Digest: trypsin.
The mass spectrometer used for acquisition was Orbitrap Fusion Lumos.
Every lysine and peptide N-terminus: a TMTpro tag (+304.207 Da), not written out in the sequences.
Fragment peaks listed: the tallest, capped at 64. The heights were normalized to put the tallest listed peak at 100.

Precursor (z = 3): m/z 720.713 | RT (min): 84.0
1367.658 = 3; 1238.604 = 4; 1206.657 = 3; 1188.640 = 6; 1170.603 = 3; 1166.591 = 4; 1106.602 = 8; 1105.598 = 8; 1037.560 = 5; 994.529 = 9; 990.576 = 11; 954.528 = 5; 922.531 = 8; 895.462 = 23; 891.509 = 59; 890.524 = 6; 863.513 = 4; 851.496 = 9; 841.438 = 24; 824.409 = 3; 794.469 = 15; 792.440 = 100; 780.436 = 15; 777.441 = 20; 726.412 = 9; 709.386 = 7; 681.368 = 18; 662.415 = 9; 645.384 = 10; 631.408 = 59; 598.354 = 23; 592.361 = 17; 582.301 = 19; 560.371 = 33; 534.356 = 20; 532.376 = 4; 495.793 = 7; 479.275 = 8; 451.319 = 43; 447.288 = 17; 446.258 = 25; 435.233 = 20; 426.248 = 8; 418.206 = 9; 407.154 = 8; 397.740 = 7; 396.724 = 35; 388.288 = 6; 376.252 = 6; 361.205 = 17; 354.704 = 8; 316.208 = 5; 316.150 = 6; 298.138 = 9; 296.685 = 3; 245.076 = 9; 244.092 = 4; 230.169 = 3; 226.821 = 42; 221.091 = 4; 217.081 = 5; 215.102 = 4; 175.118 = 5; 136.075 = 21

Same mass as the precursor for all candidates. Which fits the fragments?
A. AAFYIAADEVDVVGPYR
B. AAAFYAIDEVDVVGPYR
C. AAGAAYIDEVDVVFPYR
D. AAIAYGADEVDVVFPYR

The answer is AAIAYGADEVDVVFPYR, option D. Ion matches (b and y): 4 for A, 4 for B, 13 for C and 17 for D.

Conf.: 99%
Fragment annotation:
imm(Y): 136.075
y1: 175.118
int(GAD): 244.092
b1: 376.252
int(YGAD): 407.154
y3-NH3: 418.206
y3: 435.233
b2: 447.288
a3: 532.376
b3: 560.371
y4: 582.301
b4: 631.408
y5: 681.368
y6: 780.436
b5: 794.469
b6: 851.496
y7: 895.462
b7: 922.531
y8: 994.529
b8: 1037.560
b9: 1166.591
y10: 1238.604
Likely co-fragmented peptide: SSLEAVVDTLDQM[+15.9949]K (3+, m/z 720.73): y1 451.319, b2 479.275, b3 592.361, y2 598.354, y3 726.412, b5 792.440, y4 841.438, b6 891.509, y5 954.528, b7 990.576, b8 1105.598, y7 1170.603, b9 1206.657